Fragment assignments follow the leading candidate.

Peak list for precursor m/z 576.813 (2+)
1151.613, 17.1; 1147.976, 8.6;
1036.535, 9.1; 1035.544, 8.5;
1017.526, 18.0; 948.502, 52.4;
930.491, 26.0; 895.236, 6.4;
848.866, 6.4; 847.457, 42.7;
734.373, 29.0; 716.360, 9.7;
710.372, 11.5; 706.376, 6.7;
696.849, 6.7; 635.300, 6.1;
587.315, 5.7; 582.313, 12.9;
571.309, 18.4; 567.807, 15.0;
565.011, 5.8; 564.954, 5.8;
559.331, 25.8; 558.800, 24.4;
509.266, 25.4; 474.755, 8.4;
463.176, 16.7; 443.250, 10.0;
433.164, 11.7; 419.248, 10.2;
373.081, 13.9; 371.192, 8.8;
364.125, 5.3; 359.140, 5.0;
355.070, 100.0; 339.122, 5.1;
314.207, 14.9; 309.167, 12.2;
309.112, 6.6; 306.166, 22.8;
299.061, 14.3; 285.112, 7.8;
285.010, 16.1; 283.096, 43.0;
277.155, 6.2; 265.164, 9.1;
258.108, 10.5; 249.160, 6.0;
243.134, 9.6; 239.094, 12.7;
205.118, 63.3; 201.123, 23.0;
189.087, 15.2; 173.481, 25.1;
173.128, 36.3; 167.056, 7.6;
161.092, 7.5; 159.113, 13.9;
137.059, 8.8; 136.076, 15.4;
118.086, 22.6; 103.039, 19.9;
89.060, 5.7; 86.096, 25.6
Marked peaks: 118.09 y1, 205.12 y2, 306.17 y3, 419.25 y4, 582.31 y5, 710.37 y6, 201.12 b2, 314.21 b3, 443.25 b4, 571.31 b5, 734.37 b6, 847.46 b7, 948.50 b8, 1035.54 b9, 716.36 b6-H2O, 930.49 b8-H2O, 1017.53 b9-H2O, 173.13 a2, 706.38 a6, 567.81 parent-H2O^2, 161.09 internal TS-CO, 189.09 internal TS, 243.13 internal LE, 249.16 internal YL-CO, 258.11 internal EQ, 277.16 internal YL, 371.19 internal LEQ, 86.10 Imm-L/I, 136.08 Imm-Y
Putative IDs:
- SLLEQYLTSV (prob. 99%)
Modifications: none
Intensity explained: 52%
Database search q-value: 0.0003
From protein: Centrosomal protein of 97 kDa (CEP97, Q8IW35)
Species: Homo sapiens
Order taken from the database: S1-L2

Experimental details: The specimen is from Homo sapiens. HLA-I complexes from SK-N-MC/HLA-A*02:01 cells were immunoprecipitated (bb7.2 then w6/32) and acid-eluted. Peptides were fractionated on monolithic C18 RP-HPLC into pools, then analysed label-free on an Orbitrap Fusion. Experimental condition: run type: fraction series; strain: SK-N-MC expressing HLA-A*02:01; material: cells; health: Ewing sarcoma; treatment: untreated; extract: HLA class I peptides (bb7.2 immunoprecipitation); fraction: 10. No protease step here; the peptides were measured undigested. What were the spectra measured on? Orbitrap Fusion.